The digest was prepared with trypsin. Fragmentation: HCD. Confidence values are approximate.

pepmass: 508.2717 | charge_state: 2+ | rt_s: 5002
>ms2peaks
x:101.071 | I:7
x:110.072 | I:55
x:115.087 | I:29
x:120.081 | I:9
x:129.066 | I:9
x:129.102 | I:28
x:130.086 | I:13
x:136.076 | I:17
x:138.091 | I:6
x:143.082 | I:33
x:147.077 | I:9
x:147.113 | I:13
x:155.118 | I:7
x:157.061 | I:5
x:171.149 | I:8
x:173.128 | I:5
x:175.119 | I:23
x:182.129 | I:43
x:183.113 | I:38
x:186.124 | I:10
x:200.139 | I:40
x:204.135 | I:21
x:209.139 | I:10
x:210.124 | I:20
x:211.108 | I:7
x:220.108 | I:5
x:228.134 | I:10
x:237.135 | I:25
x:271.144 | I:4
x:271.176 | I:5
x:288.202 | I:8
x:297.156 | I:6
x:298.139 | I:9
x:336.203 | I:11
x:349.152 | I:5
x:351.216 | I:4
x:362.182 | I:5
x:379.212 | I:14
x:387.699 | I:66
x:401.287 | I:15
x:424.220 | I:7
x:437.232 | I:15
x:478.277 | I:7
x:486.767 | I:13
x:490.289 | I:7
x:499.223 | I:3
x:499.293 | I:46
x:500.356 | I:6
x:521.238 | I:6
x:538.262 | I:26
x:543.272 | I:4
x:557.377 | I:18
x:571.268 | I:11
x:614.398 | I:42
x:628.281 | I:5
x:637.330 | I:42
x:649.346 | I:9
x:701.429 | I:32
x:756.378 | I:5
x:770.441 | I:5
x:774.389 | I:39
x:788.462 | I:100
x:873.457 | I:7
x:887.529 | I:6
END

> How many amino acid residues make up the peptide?
A total of 9 residues.

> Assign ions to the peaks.
m/z 387.699: y7²⁺
m/z 110.072: immonium H
m/z 637.330: y6
m/z 774.389: y7
m/z 143.082: b1
m/z 115.087: a1
m/z 129.102: y1-H2O
m/z 538.262: y5
m/z 204.135: y2
m/z 136.076: immonium Y
m/z 437.232: y8²⁺
m/z 379.212: b3
m/z 130.086: y1-NH3
m/z 147.113: y1
m/z 336.203: internal VHV
m/z 186.124: y2-H2O
m/z 649.346: b6
m/z 873.457: y8
m/z 424.220: y4
m/z 478.277: b4
m/z 521.238: y5-NH3
m/z 351.216: a3

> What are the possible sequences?
[Carbamyl]-VVHVNGYGK, almost certain, 99%

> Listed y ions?
y1, y2, y4, y5, y6, y7 and y8.

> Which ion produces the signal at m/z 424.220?
The signal at m/z 424.220 is annotated y4: the last 4 residues (GYGK), charge 1+.